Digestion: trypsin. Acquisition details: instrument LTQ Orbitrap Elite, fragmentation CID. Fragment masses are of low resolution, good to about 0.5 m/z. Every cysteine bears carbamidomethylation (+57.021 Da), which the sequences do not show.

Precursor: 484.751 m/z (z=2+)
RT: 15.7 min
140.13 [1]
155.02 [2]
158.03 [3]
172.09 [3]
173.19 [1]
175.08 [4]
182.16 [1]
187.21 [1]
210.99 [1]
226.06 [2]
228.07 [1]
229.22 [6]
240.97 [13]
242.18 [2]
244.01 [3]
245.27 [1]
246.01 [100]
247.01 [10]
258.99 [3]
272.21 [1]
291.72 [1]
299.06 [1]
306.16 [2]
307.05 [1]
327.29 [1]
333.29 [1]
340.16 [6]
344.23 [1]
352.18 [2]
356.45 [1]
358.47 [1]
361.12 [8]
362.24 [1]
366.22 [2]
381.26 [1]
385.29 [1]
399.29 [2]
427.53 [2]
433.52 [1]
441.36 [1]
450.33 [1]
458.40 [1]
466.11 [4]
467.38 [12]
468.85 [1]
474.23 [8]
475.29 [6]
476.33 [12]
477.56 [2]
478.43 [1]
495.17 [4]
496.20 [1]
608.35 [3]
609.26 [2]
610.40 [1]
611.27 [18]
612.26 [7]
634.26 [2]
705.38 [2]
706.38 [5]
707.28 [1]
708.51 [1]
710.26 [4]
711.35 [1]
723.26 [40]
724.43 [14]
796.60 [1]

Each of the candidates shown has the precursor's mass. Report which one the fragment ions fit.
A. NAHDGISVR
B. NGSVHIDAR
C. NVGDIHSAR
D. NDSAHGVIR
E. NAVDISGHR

It is B, NGSVHIDAR. For the b and y ions, the match counts are 6 for A, 15 for B, 7 for C, 3 for D and 2 for E.

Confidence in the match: 0.99
Ions assigned: {"y1": 175.08, "y2": 246.01, "y3": 361.12, "y4": 474.23, "y5": 611.27, "y5++": 306.16, "y6": 710.26, "b2": 172.09, "b3": 258.99, "b5": 495.17, "b6": 608.35, "b7": 723.26, "y1-NH3": 158.03, "b3-H2O": 240.97, "b4-H2O": 340.16, "b7-NH3": 706.38, "y3 iso1": 362.24, "b5 iso1": 496.20, "y5 iso1": 612.26, "b7-NH3 iso1": 707.28, "y6 iso1": 711.35, "b7 iso1": 724.43}